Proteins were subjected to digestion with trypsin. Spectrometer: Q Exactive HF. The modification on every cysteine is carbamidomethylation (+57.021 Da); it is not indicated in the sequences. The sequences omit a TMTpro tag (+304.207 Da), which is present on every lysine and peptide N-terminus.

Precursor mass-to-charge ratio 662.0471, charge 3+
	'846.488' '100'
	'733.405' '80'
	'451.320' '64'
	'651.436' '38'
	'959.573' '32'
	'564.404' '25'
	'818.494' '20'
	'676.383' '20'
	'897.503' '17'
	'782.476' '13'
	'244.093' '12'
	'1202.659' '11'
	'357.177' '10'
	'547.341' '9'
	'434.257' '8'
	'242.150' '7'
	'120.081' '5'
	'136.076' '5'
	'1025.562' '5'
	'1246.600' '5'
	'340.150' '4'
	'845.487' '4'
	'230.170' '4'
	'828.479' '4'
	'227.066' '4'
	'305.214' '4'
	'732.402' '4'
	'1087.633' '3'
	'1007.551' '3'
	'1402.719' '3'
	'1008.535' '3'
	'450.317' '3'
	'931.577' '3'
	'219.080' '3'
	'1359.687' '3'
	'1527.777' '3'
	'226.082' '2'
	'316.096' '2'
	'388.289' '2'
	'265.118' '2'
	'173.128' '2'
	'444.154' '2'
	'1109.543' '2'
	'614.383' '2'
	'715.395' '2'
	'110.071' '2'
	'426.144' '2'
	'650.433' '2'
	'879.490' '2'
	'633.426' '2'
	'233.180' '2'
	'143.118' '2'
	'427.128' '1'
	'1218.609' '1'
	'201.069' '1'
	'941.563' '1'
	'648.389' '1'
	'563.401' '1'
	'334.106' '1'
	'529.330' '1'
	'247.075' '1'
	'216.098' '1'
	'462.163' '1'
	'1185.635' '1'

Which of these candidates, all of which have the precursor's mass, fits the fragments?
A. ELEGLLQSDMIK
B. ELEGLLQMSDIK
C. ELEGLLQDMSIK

The answer is C.

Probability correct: 99%
Assignments:
int(MS-H2O)	201.069
int(QD-CO)	216.098
int(MS)	219.080
int(LQ)	242.150
int(QD)	244.093
int(DM)	247.075
whole tag	305.214
int(DMS-H2O)	316.096
int(DMS)	334.106
int(LQD)	357.177
b1+	434.257
y1+	451.320
int(QDMS)	462.163
b2-H2O+	529.330
b2+	547.341
y2+	564.404
y3-H2O+	633.426
a3+	648.389
y3+	651.436
b3+	676.383
b4-H2O+	715.395
b4+	733.405
y4+	782.476
a5+	818.494
b5-H2O+	828.479
b5+	846.488
y5-H2O+	879.490
y5+	897.503
a6+	931.577
b6-H2O+	941.563
b6+	959.573
y6-H2O+	1007.551
y6-NH3+	1008.535
y6+	1025.562
b7+	1087.633
b8-NH3+	1185.635
b8+	1202.659
b10-H2O+	1402.719